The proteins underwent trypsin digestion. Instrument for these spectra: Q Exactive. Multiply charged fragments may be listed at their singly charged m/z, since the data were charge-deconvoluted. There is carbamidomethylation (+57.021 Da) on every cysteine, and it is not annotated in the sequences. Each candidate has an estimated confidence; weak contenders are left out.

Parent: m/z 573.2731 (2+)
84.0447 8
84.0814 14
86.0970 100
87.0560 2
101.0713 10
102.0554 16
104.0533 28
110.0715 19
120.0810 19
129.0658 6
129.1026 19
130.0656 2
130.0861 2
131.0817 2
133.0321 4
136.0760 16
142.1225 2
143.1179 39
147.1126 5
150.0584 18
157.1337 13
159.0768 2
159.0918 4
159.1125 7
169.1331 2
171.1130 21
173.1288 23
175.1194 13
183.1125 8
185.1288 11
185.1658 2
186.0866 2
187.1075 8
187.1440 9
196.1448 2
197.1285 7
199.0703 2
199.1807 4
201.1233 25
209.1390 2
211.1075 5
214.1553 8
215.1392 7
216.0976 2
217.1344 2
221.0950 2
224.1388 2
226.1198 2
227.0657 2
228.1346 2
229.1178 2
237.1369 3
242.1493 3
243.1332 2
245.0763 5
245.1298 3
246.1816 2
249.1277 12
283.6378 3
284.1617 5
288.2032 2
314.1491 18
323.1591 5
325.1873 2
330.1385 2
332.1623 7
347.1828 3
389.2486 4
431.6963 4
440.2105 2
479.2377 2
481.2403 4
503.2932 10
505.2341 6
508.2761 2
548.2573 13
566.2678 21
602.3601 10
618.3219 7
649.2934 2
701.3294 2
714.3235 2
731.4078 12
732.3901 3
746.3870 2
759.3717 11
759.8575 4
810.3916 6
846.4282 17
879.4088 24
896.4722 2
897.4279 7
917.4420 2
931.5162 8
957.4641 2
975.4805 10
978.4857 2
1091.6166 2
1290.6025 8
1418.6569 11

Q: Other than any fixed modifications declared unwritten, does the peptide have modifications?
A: No.

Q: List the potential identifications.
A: HVQNSPFSVM [99%]

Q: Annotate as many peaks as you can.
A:
84.0447  immonium Q-NH3
87.0560  immonium N
101.0713  immonium Q
104.0533  immonium M
110.0715  immonium H
120.0810  immonium F
150.0584  y1
209.1390  a2
237.1369  b2
249.1277  y2
283.6378  b5^2
323.1591  b6-H2O^2
332.1623  b6^2
347.1828  b3-H2O
440.2105  b8-H2O^2
479.2377  b4
548.2573  b5-H2O
566.2678  b5
649.2934  y6-H2O
810.3916  b7
879.4088  b8-H2O
897.4279  b8
978.4857  b9-H2O

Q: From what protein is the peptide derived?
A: Calponin-homology (CH) domain-containing protein (NEMVEDRAFT_v1g239614, A7RNL3), residues 2231 to 2240.

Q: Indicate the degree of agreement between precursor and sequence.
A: Calc. m/z 573.2740, error -1.6 ppm.

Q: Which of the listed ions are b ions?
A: b2, b4, b5, b6, b7 and b8.

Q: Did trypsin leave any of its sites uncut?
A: Count: 0.